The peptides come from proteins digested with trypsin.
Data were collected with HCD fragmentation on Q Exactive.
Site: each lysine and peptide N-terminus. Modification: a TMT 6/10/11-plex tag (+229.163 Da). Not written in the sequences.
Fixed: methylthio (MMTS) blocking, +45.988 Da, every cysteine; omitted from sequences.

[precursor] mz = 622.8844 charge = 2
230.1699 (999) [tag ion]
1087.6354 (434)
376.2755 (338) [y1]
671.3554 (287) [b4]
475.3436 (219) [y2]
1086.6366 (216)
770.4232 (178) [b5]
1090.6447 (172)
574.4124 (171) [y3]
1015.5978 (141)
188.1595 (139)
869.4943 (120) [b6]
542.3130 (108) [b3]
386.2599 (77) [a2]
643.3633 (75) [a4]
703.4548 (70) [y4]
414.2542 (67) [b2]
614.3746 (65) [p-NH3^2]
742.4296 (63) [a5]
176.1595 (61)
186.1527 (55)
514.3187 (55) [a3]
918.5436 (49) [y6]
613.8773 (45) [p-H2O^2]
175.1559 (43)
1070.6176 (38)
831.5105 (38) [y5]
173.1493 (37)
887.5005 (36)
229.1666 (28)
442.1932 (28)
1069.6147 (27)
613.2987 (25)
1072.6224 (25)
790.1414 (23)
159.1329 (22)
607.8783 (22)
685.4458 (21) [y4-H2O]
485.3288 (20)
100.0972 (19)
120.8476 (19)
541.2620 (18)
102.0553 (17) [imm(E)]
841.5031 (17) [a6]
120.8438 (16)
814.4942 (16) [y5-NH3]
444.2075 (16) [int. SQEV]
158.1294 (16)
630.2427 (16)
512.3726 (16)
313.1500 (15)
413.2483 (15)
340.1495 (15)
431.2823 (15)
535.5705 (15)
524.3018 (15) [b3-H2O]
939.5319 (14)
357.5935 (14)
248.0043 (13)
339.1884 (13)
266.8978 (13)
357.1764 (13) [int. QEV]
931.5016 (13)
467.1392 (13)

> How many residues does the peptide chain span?
Peptide length = 7 residues.

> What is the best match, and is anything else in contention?
PSQEVVK (high)

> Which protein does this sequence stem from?
[histone H3]-lysine(4) N-trimethyltransferase (SMYD1, G1TCP5), residues 297 to 303.